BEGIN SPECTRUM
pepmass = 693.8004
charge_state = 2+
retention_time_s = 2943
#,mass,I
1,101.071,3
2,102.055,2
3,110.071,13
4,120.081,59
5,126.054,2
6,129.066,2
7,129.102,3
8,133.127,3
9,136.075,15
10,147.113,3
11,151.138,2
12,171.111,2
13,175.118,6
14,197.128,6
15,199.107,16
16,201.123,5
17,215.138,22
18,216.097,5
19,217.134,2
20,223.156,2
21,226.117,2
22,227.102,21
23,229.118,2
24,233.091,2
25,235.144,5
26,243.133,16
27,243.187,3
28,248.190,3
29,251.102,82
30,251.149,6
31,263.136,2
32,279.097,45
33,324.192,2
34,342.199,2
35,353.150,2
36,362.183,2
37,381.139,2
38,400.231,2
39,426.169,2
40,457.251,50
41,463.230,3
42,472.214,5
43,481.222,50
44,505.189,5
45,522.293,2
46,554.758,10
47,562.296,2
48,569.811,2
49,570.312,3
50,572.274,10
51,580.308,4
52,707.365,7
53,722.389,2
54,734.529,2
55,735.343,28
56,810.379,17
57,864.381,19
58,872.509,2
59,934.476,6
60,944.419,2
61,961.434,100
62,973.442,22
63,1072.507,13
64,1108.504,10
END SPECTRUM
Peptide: DYFPEYDGPQR
Confidence: 0.99
Theoretical neutral mass: 1385.5888 Da; Precursor error: -1.8 ppm; Intensity explained: 73%; Backbone bonds with an ion: 8 of 10; Taxon: Homo sapiens; Observed mass: 1385.586 Da; Order taken from the database: D1-Y2, P9-Q10
Fragment ions:
ion	m/z
imm(Q)	101.071
imm(E)	102.055
imm(F)	120.081
imm(Y)	136.075
y1	175.118
internal-PE-CO	199.107
internal-PQ	226.117
internal-PE	227.102
a2	251.102
b2	279.097
y3	400.231
b3	426.169
y4	457.251
y8-H2O²⁺	472.214
y8²⁺	481.222
internal-PEYD	505.189
y9²⁺	554.758
y5	572.274
y6	735.343
y7	864.381
y8-NH3	944.419
y8	961.434
y9	1108.504

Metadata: The sample was sourced from Homo sapiens. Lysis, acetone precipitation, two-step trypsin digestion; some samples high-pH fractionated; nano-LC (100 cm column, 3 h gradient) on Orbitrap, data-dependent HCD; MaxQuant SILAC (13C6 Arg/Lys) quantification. Conditions of this sample: strain: HCA2-hTert; material: primary fibroblasts; genotype: wild type; treatment: heavy SILAC labeling (13C6 Arg, 13C6 Lys); time: 4 days of labeling; medium: SILAC MEM with 15% dialyzed FBS; setting: confluent quiescent culture; fraction: 3. Fragmentation method: HCD.